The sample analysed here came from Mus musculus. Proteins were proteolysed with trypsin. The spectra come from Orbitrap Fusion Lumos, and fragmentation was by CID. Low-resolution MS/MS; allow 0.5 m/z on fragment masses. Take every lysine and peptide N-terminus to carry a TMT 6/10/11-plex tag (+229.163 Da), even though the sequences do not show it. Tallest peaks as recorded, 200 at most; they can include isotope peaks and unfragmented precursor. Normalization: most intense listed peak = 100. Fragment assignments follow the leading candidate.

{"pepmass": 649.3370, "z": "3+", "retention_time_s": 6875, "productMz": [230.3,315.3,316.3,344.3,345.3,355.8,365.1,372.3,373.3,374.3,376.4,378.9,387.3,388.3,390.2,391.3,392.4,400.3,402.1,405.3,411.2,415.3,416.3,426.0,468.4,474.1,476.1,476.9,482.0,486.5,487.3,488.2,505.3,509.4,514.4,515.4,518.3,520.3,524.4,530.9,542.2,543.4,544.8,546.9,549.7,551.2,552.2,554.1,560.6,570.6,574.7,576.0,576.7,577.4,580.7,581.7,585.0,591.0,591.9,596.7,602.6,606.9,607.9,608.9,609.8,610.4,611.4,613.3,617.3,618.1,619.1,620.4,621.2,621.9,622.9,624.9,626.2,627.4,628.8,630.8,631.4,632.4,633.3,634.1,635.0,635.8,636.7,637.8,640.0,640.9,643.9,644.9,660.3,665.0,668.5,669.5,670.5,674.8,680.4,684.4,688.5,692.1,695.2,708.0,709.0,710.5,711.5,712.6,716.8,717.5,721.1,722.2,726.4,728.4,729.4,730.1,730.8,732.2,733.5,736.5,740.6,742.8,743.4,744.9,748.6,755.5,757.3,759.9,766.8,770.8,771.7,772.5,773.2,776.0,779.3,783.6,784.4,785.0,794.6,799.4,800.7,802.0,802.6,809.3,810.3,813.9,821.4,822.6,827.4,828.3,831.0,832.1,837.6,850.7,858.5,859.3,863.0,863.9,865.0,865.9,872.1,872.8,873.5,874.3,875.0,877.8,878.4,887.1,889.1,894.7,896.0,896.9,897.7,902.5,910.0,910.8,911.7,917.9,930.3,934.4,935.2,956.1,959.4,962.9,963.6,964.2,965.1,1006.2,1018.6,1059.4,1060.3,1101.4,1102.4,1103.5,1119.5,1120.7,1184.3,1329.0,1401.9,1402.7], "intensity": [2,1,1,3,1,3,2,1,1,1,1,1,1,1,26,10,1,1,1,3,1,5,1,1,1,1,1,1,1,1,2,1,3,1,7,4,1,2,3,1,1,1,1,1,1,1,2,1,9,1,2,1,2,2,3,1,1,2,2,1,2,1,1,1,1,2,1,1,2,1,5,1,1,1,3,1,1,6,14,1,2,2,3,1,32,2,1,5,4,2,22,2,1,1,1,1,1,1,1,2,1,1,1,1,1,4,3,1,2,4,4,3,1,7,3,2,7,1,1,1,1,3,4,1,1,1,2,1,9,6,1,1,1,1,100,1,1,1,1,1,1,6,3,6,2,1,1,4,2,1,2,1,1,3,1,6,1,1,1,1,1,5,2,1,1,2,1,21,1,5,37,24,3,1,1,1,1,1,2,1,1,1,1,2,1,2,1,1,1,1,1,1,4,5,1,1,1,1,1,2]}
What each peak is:
| m/z | ion |
|---|---|
| 344.3 | b1+ |
| 390.2 | y3+ |
| 391.3 | y3+ M+1 |
| 415.3 | b2+ |
| 416.3 | b2+ M+1 |
| 514.4 | b3+ |
| 560.6 | y9++ |
| 627.4 | b4+ |
| 728.4 | b5+ |
| 729.4 | b5+ M+1 |
| 766.8 | y13++ |
| 779.3 | b12++ |
| 802.0 | y14++ |
| 822.6 | b13++ |
| 1402.7 | b11-NH3+ |
Peptide: NAVITVPAYFNDSQR + a sodium ion in place of a proton (+21.982 Da) (site open) (confidence 0.90)
Precursor neutral mass: 1944.989 Da